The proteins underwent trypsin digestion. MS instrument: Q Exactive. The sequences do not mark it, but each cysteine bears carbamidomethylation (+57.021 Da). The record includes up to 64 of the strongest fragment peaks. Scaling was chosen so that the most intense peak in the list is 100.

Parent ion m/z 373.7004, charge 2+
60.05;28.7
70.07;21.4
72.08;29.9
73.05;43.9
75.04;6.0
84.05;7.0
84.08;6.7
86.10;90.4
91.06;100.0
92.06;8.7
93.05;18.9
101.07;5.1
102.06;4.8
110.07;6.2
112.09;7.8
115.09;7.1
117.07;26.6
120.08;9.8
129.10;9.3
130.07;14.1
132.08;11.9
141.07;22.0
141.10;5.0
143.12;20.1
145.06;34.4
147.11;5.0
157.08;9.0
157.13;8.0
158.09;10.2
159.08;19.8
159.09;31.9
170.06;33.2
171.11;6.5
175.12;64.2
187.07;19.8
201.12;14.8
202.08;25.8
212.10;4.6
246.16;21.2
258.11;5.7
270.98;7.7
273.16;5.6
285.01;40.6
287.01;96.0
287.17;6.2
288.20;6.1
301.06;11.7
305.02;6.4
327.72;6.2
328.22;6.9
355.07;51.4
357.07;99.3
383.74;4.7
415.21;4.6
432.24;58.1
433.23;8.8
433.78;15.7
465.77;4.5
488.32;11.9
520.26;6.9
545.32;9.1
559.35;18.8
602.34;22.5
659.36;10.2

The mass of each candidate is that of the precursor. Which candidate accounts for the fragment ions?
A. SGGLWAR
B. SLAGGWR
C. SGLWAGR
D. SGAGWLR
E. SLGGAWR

The answer is SGGLWAR, option A.

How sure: secure
Marked peaks:
mz,ion
60.05,a1
86.10,imm L/I
112.09,imm R-NH3
117.07,a2
145.06,b2
158.09,y1-NH3
159.09,imm W
175.12,y1
202.08,b3
246.16,y2
273.16,y4(2+)
415.21,y3-NH3
432.24,y3
545.32,y4
602.34,y5
659.36,y6